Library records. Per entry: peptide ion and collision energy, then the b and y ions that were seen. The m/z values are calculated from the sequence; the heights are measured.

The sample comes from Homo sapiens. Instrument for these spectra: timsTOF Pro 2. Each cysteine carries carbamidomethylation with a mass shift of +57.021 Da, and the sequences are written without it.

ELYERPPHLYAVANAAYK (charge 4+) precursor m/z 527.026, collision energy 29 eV
• 310.18   474 y_2
• 381.21   287 y_3
• 394.70   479 b_6++
• 452.25   498 y_4
• 511.76   847 b_8++
• 566.29   387 y_5
• 568.30   1000 b_9++
• 637.33   732 y_6
• 649.83   785 b_10++
• 685.35   407 b_11++
• 691.34   187 b_5
• 736.40   215 y_7
• 770.40   268 b_13++
• 807.44   163 y_8
• 970.50   225 y_9
• 1022.51   249 b_8
• 1135.59   220 b_9

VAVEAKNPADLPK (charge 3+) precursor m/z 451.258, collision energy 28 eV
• 244.17   602 y_2
• 357.25   966 y_3
• 399.22   523 b_4
• 441.76   591 y_8++
• 472.28   602 y_4
• 541.80   716 y_10++
• 543.31   420 y_5
• 626.85   898 y_12++
• 640.37   977 y_6
• 754.41   955 y_7
• 882.50   1000 y_8
• 953.54   330 y_9

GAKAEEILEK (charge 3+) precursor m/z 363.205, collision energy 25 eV
• 276.16   559 y_2
• 328.20   402 b_4
• 389.24   1000 y_3
• 457.24   590 b_5
• 502.32   315 y_4
• 586.28   567 b_6
• 631.37   331 y_5
• 831.45   79 y_7

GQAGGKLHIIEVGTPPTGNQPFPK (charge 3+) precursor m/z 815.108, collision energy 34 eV
• 391.23   374 y_3
• 431.75   369 b_9++
• 488.29   315 y_4
• 488.29   374 b_10++
• 541.79   500 y_10++
• 552.81   777 b_11++
• 592.31   262 y_11++
• 602.35   1000 b_12++
• 616.35   369 y_5
• 630.86   597 b_13++
• 681.38   505 b_14++
• 749.41   199 b_8
• 787.41   350 y_7
• 888.46   180 y_8
• 975.57   199 b_10
• 985.51   311 y_9
• 1082.56   432 y_10
• 1100.58   359 b_22++
• 1104.62   189 b_11
• 1129.62   223 y_22++
• 1240.63   180 y_12
• 1361.75   325 b_14
• 1468.74   490 y_14
• 1581.83   315 y_15

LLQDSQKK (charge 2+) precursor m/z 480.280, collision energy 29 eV
• 403.27   391 y_3
• 470.26   536 b_4
• 490.30   810 y_4
• 605.33   430 y_5
• 733.38   1000 y_6
• 846.47   933 y_7

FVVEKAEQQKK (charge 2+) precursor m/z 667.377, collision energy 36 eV
• 275.21   478 y_2
• 346.21   370 b_3
• 403.27   355 y_3
• 475.26   355 b_4
• 531.32   355 y_4
• 660.37   572 y_5
• 674.39   515 b_6
• 731.40   913 y_6
• 803.43   652 b_7
• 859.50   1000 y_7
• 931.49   594 b_8
• 988.54   384 y_8
• 1059.55   326 b_9
• 1087.61   507 y_9
• 1187.64   464 b_10

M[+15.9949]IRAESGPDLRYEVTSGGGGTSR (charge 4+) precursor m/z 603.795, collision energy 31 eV
• 262.15   295 y_2
• 296.15   402 y_7++
• 352.67   553 b_6++
• 363.20   381 y_3
• 420.22   209 y_4
• 477.24   410 y_5
• 487.22   164 b_9++
• 534.26   184 y_6
• 591.28   853 y_7
• 617.31   299 b_5
• 621.82   353 b_11++
• 678.32   537 y_8
• 703.35   459 b_12++
• 704.34   316 b_6
• 761.36   197 b_7
• 767.87   1000 b_13++
• 777.88   271 y_15++
• 779.36   389 y_9
• 817.40   430 b_14++
• 826.41   209 y_16++
• 867.93   320 b_15++
• 878.43   197 y_10
• 898.43   611 y_18++
• 911.44   217 b_16++
• 939.95   262 b_17++
• 968.47   299 b_18++
• 973.44   422 b_9
• 998.47   148 y_20++
• 1119.53   303 b_22++

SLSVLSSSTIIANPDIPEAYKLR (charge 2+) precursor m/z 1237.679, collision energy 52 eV
• 288.16   466 b_3
• 288.20   388 y_2
• 387.22   660 b_4
• 416.30   447 y_3
• 650.40   1000 y_5
• 779.44   369 y_6
• 862.45   252 b_9
• 876.49   961 y_7
• 975.54   359 b_10
• 989.58   87 y_8
• 1159.66   175 b_12
• 1201.66   233 y_10
• 1315.70   223 y_11
• 1386.74   194 y_12
• 1499.82   272 y_13

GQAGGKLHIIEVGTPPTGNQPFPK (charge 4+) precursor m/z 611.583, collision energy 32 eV
• 244.17   564 y_2
• 371.17   346 b_5
• 375.21   336 b_8++
• 391.23   232 y_3
• 431.75   365 b_9++
• 488.29   289 y_4
• 488.29   706 b_10++
• 541.79   1000 y_10++
• 552.81   370 b_11++
• 592.31   251 y_11++
• 602.35   673 b_12++
• 612.35   213 b_7
• 616.35   384 y_5
• 630.86   379 b_13++
• 681.38   389 b_14++
• 730.39   531 y_6
• 749.41   379 b_8
• 787.41   322 y_7
• 862.49   218 b_9
• 888.46   161 y_8
• 975.57   114 b_10
• 978.52   194 b_20++
• 985.51   294 y_9
• 1082.56   398 y_10
• 1361.75   194 b_14